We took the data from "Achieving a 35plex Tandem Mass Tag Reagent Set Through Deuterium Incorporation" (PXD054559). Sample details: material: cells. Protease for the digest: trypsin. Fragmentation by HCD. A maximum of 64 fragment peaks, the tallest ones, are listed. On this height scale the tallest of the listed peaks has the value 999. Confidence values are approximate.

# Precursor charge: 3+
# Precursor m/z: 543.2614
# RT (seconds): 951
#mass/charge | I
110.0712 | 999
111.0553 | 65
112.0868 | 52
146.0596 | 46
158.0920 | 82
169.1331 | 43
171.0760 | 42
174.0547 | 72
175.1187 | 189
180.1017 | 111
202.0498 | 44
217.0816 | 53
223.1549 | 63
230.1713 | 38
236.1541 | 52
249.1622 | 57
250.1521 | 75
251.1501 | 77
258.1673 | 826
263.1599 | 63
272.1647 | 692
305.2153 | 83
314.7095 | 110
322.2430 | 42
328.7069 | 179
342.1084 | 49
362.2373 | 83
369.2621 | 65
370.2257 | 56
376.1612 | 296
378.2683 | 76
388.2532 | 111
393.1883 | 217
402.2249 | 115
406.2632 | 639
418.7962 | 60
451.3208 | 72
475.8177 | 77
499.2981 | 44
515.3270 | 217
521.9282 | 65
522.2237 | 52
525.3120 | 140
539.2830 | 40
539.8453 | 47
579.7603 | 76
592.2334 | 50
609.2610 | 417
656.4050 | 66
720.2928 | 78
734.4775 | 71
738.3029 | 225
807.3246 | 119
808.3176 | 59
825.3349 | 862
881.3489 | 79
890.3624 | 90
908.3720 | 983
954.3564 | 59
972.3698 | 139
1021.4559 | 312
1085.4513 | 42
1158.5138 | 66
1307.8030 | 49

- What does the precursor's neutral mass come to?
  From (m/z − 1.00728) × 3 we get 1626.762 Da.

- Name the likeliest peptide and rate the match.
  {"(tmtpro)-THLM(ox)SESEW(diox)R": "very likely"}

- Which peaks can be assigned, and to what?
  110.0712 = H immonium, 112.0868 = R-NH3 immonium, 158.0920 = y1-NH3+, 175.1187 = y1+, 217.0816 = SE internal, 223.1549 = HL-CO internal, 251.1501 = HL internal, 263.1599 = b2-H2O++, 272.1647 = b2++, 305.2153 = cleaved tag, 328.7069 = b3++, 376.1612 = y2-NH3+, 378.2683 = a1+, 393.1883 = y2+, 402.2249 = b4++, 406.2632 = b1+, 515.3270 = a2+, 521.9282 = parent-CH4SO+++, 522.2237 = y3+, 525.3120 = b2-H2O+, 592.2334 = y4-NH3+, 609.2610 = y4+, 656.4050 = b3+, 720.2928 = y5-H2O+, 738.3029 = y5+, 807.3246 = y6-H2O+, 808.3176 = y6-NH3+, 825.3349 = y6+, 908.3720 = y7-CH4SO+, 954.3564 = y7-H2O+, 972.3698 = y7+, 1021.4559 = y8-CH4SO+, 1085.4513 = y8+, 1158.5138 = y9-CH4SO+

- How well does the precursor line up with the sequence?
  The m/z calculates to 543.2617, so the error is -0.5 ppm.